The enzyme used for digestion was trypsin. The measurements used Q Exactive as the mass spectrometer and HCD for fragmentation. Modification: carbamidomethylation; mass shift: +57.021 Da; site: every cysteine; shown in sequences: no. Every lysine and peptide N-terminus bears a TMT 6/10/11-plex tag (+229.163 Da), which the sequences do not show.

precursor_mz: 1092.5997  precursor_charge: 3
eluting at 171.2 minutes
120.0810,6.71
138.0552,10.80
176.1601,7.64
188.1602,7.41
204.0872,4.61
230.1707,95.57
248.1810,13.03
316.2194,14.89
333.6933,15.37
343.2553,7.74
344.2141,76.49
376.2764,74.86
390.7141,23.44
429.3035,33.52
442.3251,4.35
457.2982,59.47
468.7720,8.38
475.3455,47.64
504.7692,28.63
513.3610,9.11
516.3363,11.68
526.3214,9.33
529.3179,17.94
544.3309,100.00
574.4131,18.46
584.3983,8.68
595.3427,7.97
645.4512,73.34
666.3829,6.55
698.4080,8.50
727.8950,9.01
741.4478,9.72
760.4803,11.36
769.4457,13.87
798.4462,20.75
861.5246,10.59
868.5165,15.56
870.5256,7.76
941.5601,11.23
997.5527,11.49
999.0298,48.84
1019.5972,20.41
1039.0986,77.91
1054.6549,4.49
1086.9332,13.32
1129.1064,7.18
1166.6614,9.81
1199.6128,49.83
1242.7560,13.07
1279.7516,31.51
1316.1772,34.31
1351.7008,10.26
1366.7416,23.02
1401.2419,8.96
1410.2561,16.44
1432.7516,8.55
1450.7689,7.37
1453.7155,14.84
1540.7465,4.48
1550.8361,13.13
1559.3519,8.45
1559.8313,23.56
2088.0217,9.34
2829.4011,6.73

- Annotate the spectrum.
  y1 376.2764
y2 475.3455
y3 574.4131
y4 645.4512
y5 760.4803
y6 861.5246
y8 1019.5972
y9 1166.6614
y10 1279.7516
y18++ 1039.0986
y25++ 1366.7416
y26++ 1410.2561
b1 344.2141
b2 457.2982
b3 544.3309
b5 698.4080
b6 769.4457
b7 868.5165
b8 997.5527
b10 1199.6128
b12++ 727.8950
b18++ 999.0298
b20++ 1129.1064
b24++ 1316.1772
b25++ 1351.7008
b26++ 1401.2419
b27++ 1450.7689
b3-H2O 526.3214
a1 316.2194
a2 429.3035
a3 516.3363
a6 741.4478
precursor-NH3+++ 1086.9332
imm(F) 120.0810
cleaved tag 230.1707

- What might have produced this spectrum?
  NLSPGAVESDVRGITGVDLFGTTDAVVK
Est. probability: 99%

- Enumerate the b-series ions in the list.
  b1, b2, b3, b5, b6, b7, b8, b10, b12, b18, b20, b24, b25, b26 and b27.

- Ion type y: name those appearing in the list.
  y1, y2, y3, y4, y5, y6, y8, y9, y10, y18, y25 and y26.

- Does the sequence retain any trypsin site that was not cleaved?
  The chain stayed uncut after R12, which makes 1.

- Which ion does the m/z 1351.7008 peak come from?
  It is b25++ at m/z 1351.7008: the first 25 residues (NLSPGAVESDVRGITGVDLFGTTDA), charge 2+.